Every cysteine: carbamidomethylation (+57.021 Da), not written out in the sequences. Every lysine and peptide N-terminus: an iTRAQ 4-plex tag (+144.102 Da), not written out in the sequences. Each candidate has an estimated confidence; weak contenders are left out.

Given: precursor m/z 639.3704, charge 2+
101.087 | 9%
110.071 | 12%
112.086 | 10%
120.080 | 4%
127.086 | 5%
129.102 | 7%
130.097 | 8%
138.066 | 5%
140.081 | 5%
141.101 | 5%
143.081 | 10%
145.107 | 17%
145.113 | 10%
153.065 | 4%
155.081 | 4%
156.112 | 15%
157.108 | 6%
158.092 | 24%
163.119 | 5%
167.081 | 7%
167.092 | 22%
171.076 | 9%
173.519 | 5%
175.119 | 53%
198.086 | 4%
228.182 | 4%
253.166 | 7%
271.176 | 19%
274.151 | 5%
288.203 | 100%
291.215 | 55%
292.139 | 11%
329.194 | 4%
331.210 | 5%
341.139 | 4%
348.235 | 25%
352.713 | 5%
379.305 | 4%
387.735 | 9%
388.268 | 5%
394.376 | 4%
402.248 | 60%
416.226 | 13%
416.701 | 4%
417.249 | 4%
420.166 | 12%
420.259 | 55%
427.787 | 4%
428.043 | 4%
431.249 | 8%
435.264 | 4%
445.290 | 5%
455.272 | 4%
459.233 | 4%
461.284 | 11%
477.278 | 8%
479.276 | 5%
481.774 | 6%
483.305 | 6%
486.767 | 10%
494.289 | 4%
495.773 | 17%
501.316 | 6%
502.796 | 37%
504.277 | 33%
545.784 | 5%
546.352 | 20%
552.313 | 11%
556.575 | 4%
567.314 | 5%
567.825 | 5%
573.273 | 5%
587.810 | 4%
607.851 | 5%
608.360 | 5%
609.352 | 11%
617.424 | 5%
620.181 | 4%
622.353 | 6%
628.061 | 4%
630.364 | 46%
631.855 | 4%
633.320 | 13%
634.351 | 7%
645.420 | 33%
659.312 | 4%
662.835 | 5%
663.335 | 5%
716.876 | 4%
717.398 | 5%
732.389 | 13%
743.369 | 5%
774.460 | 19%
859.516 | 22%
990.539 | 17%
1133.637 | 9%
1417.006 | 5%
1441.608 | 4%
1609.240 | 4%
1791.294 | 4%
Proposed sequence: EKVESELR (0.99)
Mods: only the fixed ones; Chemical formula: C49[13C]6H96N14[15N]2O18; Calculated monoisotopic mass: 1276.7231 Da; Precursor error: +2.5 ppm; Intensity explained: 45%; Bonds covered: 7 of 7; Residues the ladder does not order: none
Fragment matches: 112.086 = imm(R-NH3), 157.108 = y1-H2O, 158.092 = y1-NH3, 175.119 = y1, 271.176 = y2-NH3, 274.151 = b1, 288.203 = y2, 387.735 = b4++, 417.249 = y3, 431.249 = b5++, 483.305 = int(KVE-H2O), 486.767 = b6-H2O++, 494.289 = y7-NH3++, 495.773 = b6++, 501.316 = int(KVE), 502.796 = y7++, 504.277 = y4, 546.352 = b2, 552.313 = b7++, 617.424 = a3, 630.364 = p-H2O++, 633.320 = y5, 645.420 = b3, 732.389 = y6, 774.460 = b4, 990.539 = b6

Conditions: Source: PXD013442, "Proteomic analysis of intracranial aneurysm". Organism of origin: Homo sapiens. Sample conditions: material: brain vessel tissue; groups in itraq mix: control and three intracranial aneurysm subgroups (pooled). Digestion was done with trypsin. Note that the data were acquired on LTQ Orbitrap with HCD fragmentation.